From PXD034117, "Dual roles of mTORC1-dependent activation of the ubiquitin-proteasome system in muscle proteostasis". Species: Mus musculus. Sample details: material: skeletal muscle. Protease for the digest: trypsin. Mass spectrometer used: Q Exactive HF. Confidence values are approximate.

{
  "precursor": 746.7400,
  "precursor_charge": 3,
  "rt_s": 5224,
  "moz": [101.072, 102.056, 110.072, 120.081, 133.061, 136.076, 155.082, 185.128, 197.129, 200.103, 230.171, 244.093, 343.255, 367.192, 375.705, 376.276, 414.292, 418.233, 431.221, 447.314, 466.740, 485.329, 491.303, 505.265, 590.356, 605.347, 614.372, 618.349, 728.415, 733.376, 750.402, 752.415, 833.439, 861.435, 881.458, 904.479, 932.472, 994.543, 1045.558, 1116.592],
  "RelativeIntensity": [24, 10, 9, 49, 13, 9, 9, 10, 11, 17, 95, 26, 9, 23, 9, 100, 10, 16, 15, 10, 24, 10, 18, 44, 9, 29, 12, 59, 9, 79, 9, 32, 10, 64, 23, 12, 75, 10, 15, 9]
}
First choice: (+229.16)-GMSIDQALAQLEFNDK(+229.16) (fairly high, 90%)
Modified residues: a TMT 6/10/11-plex tag on the N-terminus and a TMT 6/10/11-plex tag on K16
Chemical formula: C92[13C]8H162N22[15N]2O31S
Precursor mass error: +9.6 ppm
Bond coverage: 14 of 15
Protein: Large ribosomal subunit protein uL22m (Mrpl22, Q8BU88)
Residues: 90-105
Stretches of unproven order: G1-M2
Fragment ions:
101.072 → immonium Q
102.056 → immonium E
120.081 → immonium F
185.128 → internal AL
200.103 → internal QA
230.171 → whole tag
244.093 → internal DQ
376.276 → y1
418.233 → b2
491.303 → y2
505.265 → b3
590.356 → a4
605.347 → y3
618.349 → b4
733.376 → b5
752.415 → y4
833.439 → a6
861.435 → b6
881.458 → y5
904.479 → a7
932.472 → b7
994.543 → y6
1045.558 → b8
1116.592 → b9